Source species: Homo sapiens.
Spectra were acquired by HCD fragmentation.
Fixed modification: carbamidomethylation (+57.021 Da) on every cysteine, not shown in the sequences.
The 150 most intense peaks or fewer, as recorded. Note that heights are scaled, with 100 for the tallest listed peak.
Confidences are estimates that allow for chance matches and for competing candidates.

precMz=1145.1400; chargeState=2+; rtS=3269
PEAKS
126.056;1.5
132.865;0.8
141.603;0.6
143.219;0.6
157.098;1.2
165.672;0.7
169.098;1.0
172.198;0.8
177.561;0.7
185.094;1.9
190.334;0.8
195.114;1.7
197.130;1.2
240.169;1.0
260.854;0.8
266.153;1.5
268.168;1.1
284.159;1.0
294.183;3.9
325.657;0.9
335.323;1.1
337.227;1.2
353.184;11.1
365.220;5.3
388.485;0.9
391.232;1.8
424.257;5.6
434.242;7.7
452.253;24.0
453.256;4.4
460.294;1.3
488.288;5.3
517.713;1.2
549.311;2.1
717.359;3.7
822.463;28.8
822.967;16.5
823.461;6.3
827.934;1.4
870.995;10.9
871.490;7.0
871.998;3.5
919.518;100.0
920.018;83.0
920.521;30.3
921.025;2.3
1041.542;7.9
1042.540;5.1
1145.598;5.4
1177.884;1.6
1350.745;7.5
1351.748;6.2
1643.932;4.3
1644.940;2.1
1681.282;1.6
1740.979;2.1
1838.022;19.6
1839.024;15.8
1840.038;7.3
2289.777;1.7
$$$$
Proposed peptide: SPPAVPPPPVPVLPGAVPSQTER
ID confidence: 0.90
Theoretical neutral mass: 2288.2529 Da
Cleavages seen: 8 of 22
Measured neutral mass: 2288.265 Da
Order taken from the database: S1-P2, P3-A4, P8-V10, P11-L13, P14-V17, P18-R23
Fragment annotation: 157.10 = a2 | 169.10 = internal PA | 185.09 = b2 | 195.11 = internal PP | 197.13 = internal VP | 266.15 = internal PPA | 268.17 = internal PAV | 294.18 = internal VPP | 353.18 = b4 | 365.22 = internal PPAV | 424.26 = a5 | 434.24 = b5-H2O | 452.25 = b5 | 453.26 = b5 iso1 | 488.29 = internal PPPPV | 549.31 = b6 | 717.36 = y6 | 822.46 = y16++ | 822.97 = y16++ iso1 | 871.00 = y17++ | 871.49 = y17++ iso1 | 872.00 = y17++ iso2 | 919.52 = y18++ | 920.02 = y18++ iso1 | 920.52 = y18++ iso2 | 921.03 = y18++ iso3 | 1041.54 = y10 | 1042.54 = y10 iso1 | 1350.75 = y13 | 1351.75 = y13 iso1 | 1643.93 = y16 | 1644.94 = y16 iso1 | 1740.98 = y17 | 1838.02 = y18 | 1839.02 = y18 iso1 | 1840.04 = y18 iso2